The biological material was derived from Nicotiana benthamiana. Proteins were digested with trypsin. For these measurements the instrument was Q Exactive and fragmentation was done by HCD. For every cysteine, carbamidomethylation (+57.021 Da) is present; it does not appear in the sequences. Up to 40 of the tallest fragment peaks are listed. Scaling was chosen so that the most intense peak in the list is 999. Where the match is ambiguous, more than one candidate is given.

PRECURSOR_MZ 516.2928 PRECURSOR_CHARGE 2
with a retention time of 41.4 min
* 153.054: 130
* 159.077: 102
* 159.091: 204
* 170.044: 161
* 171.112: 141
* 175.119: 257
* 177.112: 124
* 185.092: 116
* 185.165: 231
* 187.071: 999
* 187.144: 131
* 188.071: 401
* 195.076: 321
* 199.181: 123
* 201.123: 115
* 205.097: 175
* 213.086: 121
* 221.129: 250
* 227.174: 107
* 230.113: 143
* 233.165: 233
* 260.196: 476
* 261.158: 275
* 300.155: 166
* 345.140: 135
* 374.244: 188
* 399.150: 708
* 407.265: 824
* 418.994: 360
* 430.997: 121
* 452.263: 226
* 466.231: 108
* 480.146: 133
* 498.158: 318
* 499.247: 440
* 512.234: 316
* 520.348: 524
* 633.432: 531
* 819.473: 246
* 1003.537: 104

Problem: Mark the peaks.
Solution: y2 (260.196) | y3 (407.265) | y4 (520.348) | y5 (633.432) | b2 (213.086) | b4 (399.150) | b5 (512.234) | y8-17^2+ (452.263) | b2-18 (195.076) | a2 (185.092) | GEL internal (300.155) | LIF internal (374.244)

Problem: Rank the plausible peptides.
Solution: [-17.0265]-QTGELIFLK (confidence 99%)

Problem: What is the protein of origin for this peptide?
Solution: HMG-Y-related protein A (LOC104244650, A0A1U7YGQ8, Nicotiana sylvestris), residues 65 to 73 (shared; other genes: 4).

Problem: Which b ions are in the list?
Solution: b2, b4 and b5.

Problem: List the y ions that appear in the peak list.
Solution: y2, y3, y4 and y5.